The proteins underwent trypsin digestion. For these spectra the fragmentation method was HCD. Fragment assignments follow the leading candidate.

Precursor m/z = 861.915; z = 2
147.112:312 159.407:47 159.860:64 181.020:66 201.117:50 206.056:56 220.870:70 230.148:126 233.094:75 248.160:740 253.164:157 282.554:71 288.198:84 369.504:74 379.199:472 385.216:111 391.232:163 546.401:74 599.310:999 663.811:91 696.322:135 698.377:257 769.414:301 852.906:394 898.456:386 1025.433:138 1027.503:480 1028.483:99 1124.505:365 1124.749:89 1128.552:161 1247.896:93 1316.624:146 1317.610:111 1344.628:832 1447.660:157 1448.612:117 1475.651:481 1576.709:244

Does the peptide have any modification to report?
Modifications to report: none.

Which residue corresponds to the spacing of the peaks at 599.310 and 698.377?
The residue matching the gap of 99.067 is valine (V), residue mass 99.068.

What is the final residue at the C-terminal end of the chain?
Lysine (K)

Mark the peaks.
147.112 y1 +K | 248.160 y2 +T | 379.199 y3 +M | 696.322 y6 +TSE | 1025.433 y9 +AEE | 1124.505 y10 +V | 385.216 b3 +IRD | 599.310 b5 +VD | 698.377 b6 +V | 769.414 b7 +A | 898.456 b8 +E | 1027.503 b9 +E | 1128.552 b10 +T | 1344.628 b12 +SE | 1475.651 b13 +M | 1576.709 b14 +T | 230.148 y2-18 | 253.164 b2-17 | 663.811 b12-18^2 | 1316.624 a12 | 1447.660 a13 | 852.906 prec-18^2 | 233.094 internal MT

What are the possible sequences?
IRDVDVAEETSEMTK (99%)

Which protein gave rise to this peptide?
Flagellin (fliC3, Q6H8R4, Bdellovibrio bacteriovorus), residues 236 to 250.

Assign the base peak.
m/z 599.310 is assigned as b5, that is, the first 5 residues (IRDVD), charge 1+.